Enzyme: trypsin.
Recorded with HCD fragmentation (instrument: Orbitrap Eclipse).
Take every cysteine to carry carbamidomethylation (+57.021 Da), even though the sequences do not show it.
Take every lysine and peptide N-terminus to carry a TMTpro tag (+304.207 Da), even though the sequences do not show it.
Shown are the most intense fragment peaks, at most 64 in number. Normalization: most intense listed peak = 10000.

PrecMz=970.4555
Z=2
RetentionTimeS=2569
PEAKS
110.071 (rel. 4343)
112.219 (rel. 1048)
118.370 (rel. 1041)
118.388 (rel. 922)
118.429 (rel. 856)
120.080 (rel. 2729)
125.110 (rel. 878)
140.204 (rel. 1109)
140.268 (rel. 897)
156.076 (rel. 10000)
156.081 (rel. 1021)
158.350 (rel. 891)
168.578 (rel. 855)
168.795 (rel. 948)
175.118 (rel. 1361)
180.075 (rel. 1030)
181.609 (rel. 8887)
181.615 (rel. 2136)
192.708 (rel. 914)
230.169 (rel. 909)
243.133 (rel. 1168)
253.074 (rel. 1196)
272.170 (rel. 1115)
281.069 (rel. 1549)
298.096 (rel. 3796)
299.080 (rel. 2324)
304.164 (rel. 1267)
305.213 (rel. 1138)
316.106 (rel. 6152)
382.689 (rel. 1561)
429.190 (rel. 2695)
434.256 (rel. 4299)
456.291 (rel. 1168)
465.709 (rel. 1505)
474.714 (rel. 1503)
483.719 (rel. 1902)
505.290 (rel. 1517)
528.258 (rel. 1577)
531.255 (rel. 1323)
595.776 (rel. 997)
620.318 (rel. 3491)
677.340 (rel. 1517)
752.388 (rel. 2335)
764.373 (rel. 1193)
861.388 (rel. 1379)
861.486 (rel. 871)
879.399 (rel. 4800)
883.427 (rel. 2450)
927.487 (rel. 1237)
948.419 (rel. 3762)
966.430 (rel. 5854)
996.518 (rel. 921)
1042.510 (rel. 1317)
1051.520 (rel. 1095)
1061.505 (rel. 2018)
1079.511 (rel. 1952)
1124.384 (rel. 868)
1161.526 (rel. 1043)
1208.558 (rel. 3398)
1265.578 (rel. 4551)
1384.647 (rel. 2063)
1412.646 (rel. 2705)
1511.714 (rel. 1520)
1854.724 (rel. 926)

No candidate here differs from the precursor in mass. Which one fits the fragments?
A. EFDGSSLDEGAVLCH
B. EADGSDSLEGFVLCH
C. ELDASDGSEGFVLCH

B, namely EADGSDSLEGFVLCH. The matched b and y ions number 7 for A, 19 for B and 13 for C.

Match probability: 0.99
Fragment annotation: 156.08 y1+, 316.11 y2+, 429.19 y3+, 528.26 y4+, 861.39 y7+, 1061.51 y9+, 531.26 y9++, 434.26 b1+, 505.29 b2+, 620.32 b3+, 677.34 b4+, 764.37 b5+, 879.40 b6+, 966.43 b7+, 1079.51 b8+, 1208.56 b9+, 1265.58 b10+, 1412.65 b11+, 1511.71 b12+, 298.10 y2-H2O+, 948.42 b7-H2O+, 1051.52 a8+, 1384.65 a11+, 243.13 internal LE, 304.16 internal GFV, 110.07 imm H, 120.08 imm F, 305.21 intact tag